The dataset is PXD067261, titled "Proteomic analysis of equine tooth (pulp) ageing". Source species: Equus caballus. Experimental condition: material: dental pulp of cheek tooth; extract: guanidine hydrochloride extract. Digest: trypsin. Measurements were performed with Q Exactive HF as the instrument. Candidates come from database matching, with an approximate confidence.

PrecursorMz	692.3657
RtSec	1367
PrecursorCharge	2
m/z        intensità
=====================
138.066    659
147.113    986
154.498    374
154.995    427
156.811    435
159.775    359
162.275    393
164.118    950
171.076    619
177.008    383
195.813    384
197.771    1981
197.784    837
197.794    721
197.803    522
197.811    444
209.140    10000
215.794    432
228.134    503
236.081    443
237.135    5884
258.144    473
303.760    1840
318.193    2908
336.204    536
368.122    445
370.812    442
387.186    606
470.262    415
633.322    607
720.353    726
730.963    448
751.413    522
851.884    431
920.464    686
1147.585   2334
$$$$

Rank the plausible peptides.
1) HVVQSLSTQQEK, probability 99%

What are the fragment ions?
a2 at 209.140; b2 at 237.135; b3-H2O at 318.193; y1 at 147.113; y6 at 720.353; y8 at 920.464; y5 at 633.322; y3-NH3 at 387.186; b3 at 336.204; b7 at 751.413; int. VQ at 228.134; y2-H2O at 258.144